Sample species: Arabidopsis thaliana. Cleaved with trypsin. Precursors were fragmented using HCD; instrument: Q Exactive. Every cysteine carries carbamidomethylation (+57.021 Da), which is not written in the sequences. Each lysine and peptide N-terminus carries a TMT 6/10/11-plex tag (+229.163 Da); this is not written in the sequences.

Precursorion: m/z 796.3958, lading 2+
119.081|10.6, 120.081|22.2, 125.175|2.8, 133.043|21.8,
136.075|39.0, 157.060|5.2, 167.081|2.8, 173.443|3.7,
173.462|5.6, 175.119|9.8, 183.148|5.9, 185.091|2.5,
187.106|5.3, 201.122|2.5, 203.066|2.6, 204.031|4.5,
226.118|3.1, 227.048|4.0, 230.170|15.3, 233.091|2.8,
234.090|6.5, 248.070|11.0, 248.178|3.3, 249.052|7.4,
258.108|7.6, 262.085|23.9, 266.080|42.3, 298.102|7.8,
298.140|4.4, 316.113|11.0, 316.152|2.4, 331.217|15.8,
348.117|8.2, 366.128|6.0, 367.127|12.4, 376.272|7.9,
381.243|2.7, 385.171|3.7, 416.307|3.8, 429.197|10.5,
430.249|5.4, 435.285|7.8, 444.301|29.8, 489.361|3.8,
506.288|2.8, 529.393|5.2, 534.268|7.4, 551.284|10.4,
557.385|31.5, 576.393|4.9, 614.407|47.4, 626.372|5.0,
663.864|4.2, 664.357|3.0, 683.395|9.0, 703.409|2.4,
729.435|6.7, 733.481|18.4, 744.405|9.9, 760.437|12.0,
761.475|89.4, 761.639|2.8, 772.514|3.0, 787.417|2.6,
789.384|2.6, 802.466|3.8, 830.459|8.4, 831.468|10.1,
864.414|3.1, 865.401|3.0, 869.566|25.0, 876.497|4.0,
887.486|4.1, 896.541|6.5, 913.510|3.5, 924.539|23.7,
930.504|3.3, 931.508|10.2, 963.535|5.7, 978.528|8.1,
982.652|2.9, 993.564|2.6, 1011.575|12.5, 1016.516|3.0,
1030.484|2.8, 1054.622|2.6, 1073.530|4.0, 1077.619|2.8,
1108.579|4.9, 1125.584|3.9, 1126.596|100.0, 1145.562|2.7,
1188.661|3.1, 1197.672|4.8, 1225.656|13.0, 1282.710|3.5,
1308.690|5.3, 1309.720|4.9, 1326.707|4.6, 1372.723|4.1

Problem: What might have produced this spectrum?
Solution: {"TIIGFYSDVTCS": "confident"}

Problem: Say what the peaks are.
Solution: b8 at 1126.596; b5 at 761.475; b4 at 614.407; y2 at 266.080; imm Y at 136.075; b3 at 557.385; b2 at 444.301; internal TC at 262.085; b6 at 924.539; imm F at 120.081; imm C(cam) at 133.043; a5 at 733.481; b1 at 331.217; tag ion at 230.170; b9 at 1225.656; b7 at 1011.575; y3 at 367.127; y2-H2O at 248.070; internal YSD-H2O at 348.117; a6 at 896.541; internal TC-CO at 234.090; internal YSD at 366.128; b10-H2O at 1308.690; a3 at 529.393; b8-H2O at 1108.579; a9 at 1197.672; b10 at 1326.707; internal DVT-H2O at 298.140; a2 at 416.307; b7-H2O at 993.564; internal SD at 203.066; internal VT at 201.122; internal DVT at 316.152

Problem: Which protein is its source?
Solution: Peptidyl-prolyl cis-trans isomerase FKBP20-2, chloroplastic (FKBP20-2, Q0WRJ7), residues 231 to 242 (not unique: other genes encoding it, 3).

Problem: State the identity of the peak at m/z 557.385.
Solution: Peak at m/z 557.385, assigned b3: the first 3 residues (TII), charge 1+.

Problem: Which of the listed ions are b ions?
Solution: b1, b2, b3, b4, b5, b6, b7, b8, b9 and b10.

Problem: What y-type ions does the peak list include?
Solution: y2 and y3.